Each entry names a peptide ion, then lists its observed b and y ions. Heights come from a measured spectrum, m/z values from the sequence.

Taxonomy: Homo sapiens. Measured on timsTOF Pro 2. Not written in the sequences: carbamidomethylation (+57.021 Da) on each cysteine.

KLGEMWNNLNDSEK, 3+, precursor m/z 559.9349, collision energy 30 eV
BEGIN PEAKS
428.25 = 34.6 [b4+]
478.21 = 46.3 [y4+]
487.23 = 67.9 [b8++]
543.77 = 59.9 [b9++]
559.29 = 92.6 [b5+]
592.26 = 100.0 [y5+]
625.78 = 71.6 [y10++]
705.34 = 50.6 [y6+]
745.37 = 11.7 [b6+]
766.35 = 43.8 [b13++]
819.38 = 37.0 [y7+]
859.41 = 38.3 [b7+]
933.43 = 48.8 [y8+]
973.46 = 34.0 [b8+]
1250.55 = 11.1 [y10+]
END PEAKS

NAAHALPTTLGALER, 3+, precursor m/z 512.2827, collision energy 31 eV
BEGIN PEAKS
304.16 = 10.5 [y2+]
394.18 = 17.3 [b4+]
417.25 = 9.8 [y3+]
465.22 = 21.4 [b5+]
488.28 = 11.6 [y4+]
524.28 = 19.4 [b11++]
545.30 = 100.0 [y5+]
578.30 = 22.1 [b6+]
658.39 = 26.0 [y6+]
759.44 = 20.2 [y7+]
776.40 = 3.0 [b8+]
860.48 = 12.4 [y8+]
877.45 = 10.6 [b9+]
957.54 = 7.5 [y9+]
1047.56 = 7.5 [b11+]
END PEAKS

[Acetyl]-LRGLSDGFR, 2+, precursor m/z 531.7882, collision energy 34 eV
BEGIN PEAKS
379.21 = 64.4 [y3+]
494.24 = 10.7 [y4+]
581.27 = 64.4 [y5+]
694.35 = 100.0 [y6+]
751.37 = 79.4 [y7+]
907.47 = 21.0 [y8+]
END PEAKS

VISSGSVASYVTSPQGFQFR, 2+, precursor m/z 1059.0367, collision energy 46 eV
BEGIN PEAKS
322.19 = 49.4 [y2+]
450.25 = 34.3 [y3+]
531.28 = 28.9 [b6+]
597.31 = 29.5 [y4+]
630.35 = 60.8 [b7+]
654.34 = 15.1 [y5+]
701.38 = 44.0 [b8+]
782.39 = 32.5 [y6+]
788.41 = 48.8 [b9+]
879.45 = 27.7 [y7+]
951.48 = 64.5 [b10+]
966.48 = 27.7 [y8+]
1050.55 = 100.0 [b11+]
1067.53 = 36.1 [y9+]
1151.59 = 49.4 [b12+]
1166.60 = 17.5 [y10+]
1238.63 = 5.4 [b13+]
1329.66 = 28.3 [y11+]
1416.69 = 36.1 [y12+]
1487.73 = 5.4 [y13+]
1667.83 = 40.4 [b17+]
END PEAKS

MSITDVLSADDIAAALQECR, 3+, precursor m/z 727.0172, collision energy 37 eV
BEGIN PEAKS
335.15 = 100.0 [y2+]
666.81 = 58.5 [y12++]
847.41 = 39.3 [y7+]
1332.62 = 49.6 [y12+]
END PEAKS

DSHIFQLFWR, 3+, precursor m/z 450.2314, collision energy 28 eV
BEGIN PEAKS
340.13 = 88.5 [b3+]
361.20 = 41.7 [y2+]
453.21 = 66.9 [b4+]
508.27 = 100.0 [y3+]
600.28 = 65.5 [b5+]
621.35 = 53.2 [y4+]
728.34 = 72.7 [b6+]
749.41 = 44.6 [y5+]
841.42 = 20.1 [b7+]
END PEAKS